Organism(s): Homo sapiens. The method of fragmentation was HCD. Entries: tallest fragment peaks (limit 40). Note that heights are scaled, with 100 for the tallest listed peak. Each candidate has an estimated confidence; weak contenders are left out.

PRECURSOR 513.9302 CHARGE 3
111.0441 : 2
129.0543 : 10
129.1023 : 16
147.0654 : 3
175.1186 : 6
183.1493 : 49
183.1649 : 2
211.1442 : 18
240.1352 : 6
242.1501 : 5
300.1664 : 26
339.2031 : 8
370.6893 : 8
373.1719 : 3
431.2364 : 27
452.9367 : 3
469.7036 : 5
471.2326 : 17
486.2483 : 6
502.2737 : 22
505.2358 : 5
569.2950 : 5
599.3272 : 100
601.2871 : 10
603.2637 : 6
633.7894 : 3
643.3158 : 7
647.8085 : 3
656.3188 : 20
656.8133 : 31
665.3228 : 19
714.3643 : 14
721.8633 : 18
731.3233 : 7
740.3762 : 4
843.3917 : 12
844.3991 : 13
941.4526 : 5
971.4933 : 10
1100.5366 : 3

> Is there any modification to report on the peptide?
No reportable modification.

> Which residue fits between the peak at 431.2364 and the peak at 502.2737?
gap=71.0373; residue=alanine (A); residue mass=71.0371

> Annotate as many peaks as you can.
y1+ = 175.1186, a2+ = 183.1493, b2+ = 211.1442, int LQ = 242.1501, y6++ = 300.1664, b3+ = 339.2031, int KED = 373.1719, y4+ = 431.2364, b8++ = 471.2326, y9++ = 486.2483, y5+ = 502.2737, b5+ = 569.2950, y6+ = 599.3272, y11++ = 601.2871, b12++ = 647.8085, y12-H2O++ = 656.3188, y12-NH3++ = 656.8133, y12++ = 665.3228, y7+ = 714.3643, y13++ = 721.8633, y8+ = 843.3917, y8+ iso1 = 844.3991, b8+ = 941.4526, y9+ = 971.4933, y10+ = 1100.5366

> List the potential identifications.
PLQTEKEDPAGQAR
Match confidence: 0.99
Alternatives: -

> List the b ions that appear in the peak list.
b2, b3, b5, b8 and b12.

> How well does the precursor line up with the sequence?
Compared with the calculated m/z (513.9302), the error amounts to -0.1 ppm.